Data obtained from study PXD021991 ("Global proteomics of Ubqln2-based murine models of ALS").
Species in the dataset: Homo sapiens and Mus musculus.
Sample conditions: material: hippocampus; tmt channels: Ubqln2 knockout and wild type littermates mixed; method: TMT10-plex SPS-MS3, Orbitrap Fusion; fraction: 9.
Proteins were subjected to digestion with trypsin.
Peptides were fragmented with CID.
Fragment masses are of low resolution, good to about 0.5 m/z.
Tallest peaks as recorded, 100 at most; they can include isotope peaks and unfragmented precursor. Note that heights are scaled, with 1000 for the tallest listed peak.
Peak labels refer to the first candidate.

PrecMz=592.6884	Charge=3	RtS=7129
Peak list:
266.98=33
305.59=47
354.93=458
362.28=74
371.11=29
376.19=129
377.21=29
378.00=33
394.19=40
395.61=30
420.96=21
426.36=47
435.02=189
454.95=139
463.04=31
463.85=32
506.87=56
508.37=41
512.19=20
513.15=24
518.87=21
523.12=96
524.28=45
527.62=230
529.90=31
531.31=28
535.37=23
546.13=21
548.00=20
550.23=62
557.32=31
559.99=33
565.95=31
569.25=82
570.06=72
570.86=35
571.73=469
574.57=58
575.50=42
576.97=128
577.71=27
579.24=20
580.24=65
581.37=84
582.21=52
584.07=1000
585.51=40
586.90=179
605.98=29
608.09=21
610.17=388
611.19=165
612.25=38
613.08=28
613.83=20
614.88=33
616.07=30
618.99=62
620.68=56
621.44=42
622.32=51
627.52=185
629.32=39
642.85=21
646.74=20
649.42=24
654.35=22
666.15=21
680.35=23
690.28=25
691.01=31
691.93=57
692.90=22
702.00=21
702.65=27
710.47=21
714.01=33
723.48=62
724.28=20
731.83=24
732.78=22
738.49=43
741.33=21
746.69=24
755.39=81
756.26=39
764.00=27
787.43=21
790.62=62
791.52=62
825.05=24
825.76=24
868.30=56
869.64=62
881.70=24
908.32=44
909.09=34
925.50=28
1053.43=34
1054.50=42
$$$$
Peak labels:
y1 +K[+229.1629]: 376.19
y2 +M[+15.9949]: 523.12
y3 +S: 610.17
y6²⁺ +GQI: 454.95
b5: 755.39
b6²⁺ +I: 435.02
b7 +G: 925.50
b8²⁺ +Q: 527.62
b9²⁺ +I: 584.07
b10²⁺ or b4: 627.52
precursor-H2O³⁺: 586.90
y1+i: 377.21
y2+i: 524.28
y3+i: 611.19
b5+i: 756.26
Proposed peptides:
1. [+229.1629]-VALNQIGQISM[+15.9949]K[+229.1629] | 0.99
Theoretical neutral mass: 1775.0381 Da
Mass error: +3.0 ppm
Backbone bonds with an ion: 7 of 11
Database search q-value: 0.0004
Species: Mus musculus
Measured neutral mass: 1775.043 Da
Stretches of unproven order: V1-Q5